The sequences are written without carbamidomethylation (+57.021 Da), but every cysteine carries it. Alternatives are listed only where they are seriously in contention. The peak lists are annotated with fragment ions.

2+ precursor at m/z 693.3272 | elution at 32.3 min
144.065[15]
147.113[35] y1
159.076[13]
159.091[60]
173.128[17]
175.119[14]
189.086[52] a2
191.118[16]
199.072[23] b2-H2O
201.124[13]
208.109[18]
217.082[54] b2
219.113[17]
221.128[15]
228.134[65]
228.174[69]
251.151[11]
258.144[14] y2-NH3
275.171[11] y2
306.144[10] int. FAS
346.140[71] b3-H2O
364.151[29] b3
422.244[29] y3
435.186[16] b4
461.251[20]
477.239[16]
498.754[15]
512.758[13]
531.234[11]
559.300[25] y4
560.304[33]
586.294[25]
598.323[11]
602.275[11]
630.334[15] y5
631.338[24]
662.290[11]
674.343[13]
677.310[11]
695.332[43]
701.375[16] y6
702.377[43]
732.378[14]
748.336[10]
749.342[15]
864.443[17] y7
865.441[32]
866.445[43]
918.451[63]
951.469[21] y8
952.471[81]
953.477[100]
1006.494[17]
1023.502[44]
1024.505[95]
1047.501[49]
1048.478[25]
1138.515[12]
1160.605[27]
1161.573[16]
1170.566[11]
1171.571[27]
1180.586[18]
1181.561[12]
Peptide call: DTFASYAAHFQK, confident, 99%
Formula: C64H88N16O19
Share of listed intensity explained: 24%
Bonds covered: 10 of 11
From protein: Izumo sperm-oocyte fusion 1 (IZUMO1, A0A3Q2KUM8)
Protein positions: 120-131
Residues whose order the peaks leave open: D1-T2

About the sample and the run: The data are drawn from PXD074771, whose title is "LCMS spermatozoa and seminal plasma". Organism of origin: Equus caballus. Paired proteomic comparison of seminal plasma and spermatozoa fractions obtained from the same ejaculates of adult stallions. The aim is to compare abundance-based functional specialization between the two semen compartments. For digestion, trypsin was used. Fragmentation by HCD; spectra measured on Q Exactive HF.